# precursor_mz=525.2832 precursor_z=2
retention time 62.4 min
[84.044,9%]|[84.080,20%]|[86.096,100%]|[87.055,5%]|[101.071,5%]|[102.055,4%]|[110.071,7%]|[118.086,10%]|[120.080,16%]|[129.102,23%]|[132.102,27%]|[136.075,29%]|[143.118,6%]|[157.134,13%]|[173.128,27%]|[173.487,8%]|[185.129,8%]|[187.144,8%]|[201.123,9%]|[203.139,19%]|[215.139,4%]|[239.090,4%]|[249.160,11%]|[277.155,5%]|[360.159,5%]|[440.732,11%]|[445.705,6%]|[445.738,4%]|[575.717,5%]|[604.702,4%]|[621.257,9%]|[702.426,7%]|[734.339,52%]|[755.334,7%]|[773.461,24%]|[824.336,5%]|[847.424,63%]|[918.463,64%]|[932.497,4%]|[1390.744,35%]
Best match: KM[Oxidation]SEEILAL (confidence 0.99)
Chemical formula: C45H80N10O16S | Monoisotopic mass: 1048.5474 Da | Error: +4.2 ppm | Intensity explained: 55% | Source protein: Tetratricopeptide repeat protein 17 (TTC17, Q96AE7) | Protein's organism: Homo sapiens | Measured neutral mass: 1048.552 Da
Interpreted peaks:
ion	m/z
y(1) +L	132.102
y(2) +A	203.139
b(5)	621.257
b(6) +I	734.339
b(7) +L	847.424
b(8) +A	918.463
y(2)-H2O	185.129
immonium E-H2O	84.044
immonium K-NH3	84.080
immonium L/I	86.096
immonium E	102.055

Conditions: Taxon: Homo sapiens. Measurement was carried out with no protease digestion. MS/MS acquired on Orbitrap Fusion.